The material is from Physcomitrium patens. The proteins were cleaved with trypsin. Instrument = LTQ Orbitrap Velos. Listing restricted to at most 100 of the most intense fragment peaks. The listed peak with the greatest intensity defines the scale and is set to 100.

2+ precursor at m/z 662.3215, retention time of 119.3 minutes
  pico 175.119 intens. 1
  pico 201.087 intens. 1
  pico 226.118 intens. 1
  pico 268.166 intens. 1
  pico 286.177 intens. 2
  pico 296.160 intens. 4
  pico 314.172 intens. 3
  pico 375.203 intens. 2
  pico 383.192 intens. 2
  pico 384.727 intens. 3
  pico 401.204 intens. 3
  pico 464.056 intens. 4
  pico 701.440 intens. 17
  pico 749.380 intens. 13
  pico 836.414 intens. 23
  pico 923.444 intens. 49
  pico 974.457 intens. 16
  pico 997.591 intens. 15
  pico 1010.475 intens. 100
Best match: [Acetyl]-ASLSSSSSSLAER, probability 99%
Chemical formula: C52H90N16O24
Calculated mass: 1322.6314 Da
Precursor error: -2.2 ppm
Share of listed intensity explained: 78%
Bond coverage: 7 of 12
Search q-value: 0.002
From protein: Uncharacterized protein (LOC112284958, A0A2K1KD95)
Observed mass: 1322.628 Da
Labelled peaks: {"175.119": "y1", "375.203": "y3", "749.380": "y7", "836.414": "y8", "923.444": "y9", "1010.475": "y10", "201.087": "b2", "314.172": "b3", "401.204": "b4", "296.160": "b3-H2O", "383.192": "b4-H2O", "286.177": "a3"}